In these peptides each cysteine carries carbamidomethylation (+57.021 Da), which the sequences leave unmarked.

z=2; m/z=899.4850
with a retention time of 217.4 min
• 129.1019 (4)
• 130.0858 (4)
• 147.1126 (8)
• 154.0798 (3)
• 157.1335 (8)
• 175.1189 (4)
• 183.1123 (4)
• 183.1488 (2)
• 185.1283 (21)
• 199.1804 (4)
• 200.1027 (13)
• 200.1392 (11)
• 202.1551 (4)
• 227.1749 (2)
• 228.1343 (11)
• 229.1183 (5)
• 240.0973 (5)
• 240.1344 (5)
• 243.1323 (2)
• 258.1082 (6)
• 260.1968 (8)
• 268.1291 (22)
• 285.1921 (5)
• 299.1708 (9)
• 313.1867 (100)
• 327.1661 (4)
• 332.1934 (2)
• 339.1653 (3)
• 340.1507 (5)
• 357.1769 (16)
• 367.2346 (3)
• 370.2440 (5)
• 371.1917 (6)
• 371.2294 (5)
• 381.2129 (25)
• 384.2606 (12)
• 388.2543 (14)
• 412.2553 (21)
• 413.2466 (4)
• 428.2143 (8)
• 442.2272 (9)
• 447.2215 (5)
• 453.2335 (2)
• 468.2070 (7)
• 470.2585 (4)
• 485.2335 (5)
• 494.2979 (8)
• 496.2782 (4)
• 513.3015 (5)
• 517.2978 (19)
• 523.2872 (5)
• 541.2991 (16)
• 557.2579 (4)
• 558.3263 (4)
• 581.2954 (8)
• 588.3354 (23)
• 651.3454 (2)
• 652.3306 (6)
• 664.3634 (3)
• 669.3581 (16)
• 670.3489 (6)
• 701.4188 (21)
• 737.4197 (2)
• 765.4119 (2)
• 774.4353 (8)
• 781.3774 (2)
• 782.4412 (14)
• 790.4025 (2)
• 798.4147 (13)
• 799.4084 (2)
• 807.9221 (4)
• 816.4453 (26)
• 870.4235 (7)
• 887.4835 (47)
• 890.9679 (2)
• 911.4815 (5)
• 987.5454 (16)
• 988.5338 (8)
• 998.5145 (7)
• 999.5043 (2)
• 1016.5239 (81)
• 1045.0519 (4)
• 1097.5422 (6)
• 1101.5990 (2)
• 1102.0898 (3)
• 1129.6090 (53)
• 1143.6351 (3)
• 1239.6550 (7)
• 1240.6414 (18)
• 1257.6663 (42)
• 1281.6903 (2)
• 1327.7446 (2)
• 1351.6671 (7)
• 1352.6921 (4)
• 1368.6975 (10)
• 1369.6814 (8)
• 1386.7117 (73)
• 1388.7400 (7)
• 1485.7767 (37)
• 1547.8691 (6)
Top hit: LAQVEQLEADLAEQLK
How sure: 99%
Modified residues: none; Explained intensity: 79%; Bond coverage: 14 of 15; Precursor neutral mass: 1796.955 Da
Fragment annotation:
- 129.1019: y1-H2O
- 130.0858: y1-NH3
- 147.1126: y1
- 157.1335: a2
- 185.1283: b2
- 200.1027: int(AQ)
- 200.1392: int(QV-CO)
- 228.1343: int(QV)
- 229.1183: int(VE)
- 240.0973: int(EQ-H2O)
- 243.1323: int(LE)
- 258.1082: int(EQ)
- 260.1968: y2
- 285.1921: a3
- 299.1708: int(AQV)
- 313.1867: b3
- 339.1653: int(QVE-H2O)
- 357.1769: int(QVE)
- 370.2440: y3-H2O
- 371.1917: int(EQL)
- 371.2294: y3-NH3
- 384.2606: a4
- 388.2543: y3
- 412.2553: b4
- 428.2143: int(AQVE)
- 442.2272: int(QLEA)
- 470.2585: int(VEQL)
- 485.2335: int(QVEQ)
- 513.3015: a5
- 517.2978: y4
- 523.2872: b5-H2O
- 541.2991: b5
- 588.3354: y5
- 651.3454: b6-H2O
- 652.3306: b6-NH3
- 669.3581: b6
- 701.4188: y6
- 765.4119: b7-NH3
- 782.4412: b7
- 798.4147: y14-H2O^2
- 816.4453: y7
- 887.4835: y8
- 890.9679: parent-NH3^2
- 911.4815: b8
- 998.5145: y9-H2O
- 999.5043: y9-NH3
- 1016.5239: y9
- 1097.5422: b10
- 1129.6090: y10
- 1239.6550: y11-H2O
- 1240.6414: y11-NH3
- 1257.6663: y11
- 1368.6975: y12-H2O
- 1369.6814: y12-NH3
- 1386.7117: y12
- 1485.7767: y13

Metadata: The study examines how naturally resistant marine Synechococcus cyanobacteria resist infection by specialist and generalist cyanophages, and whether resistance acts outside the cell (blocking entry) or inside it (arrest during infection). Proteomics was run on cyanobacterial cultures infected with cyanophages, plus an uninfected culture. Sample details: organism: Synechococcus; treatment: cyanophage infection. Enzyme used for proteolysis: trypsin. Fragment spectra were generated by HCD and measured on Q Exactive.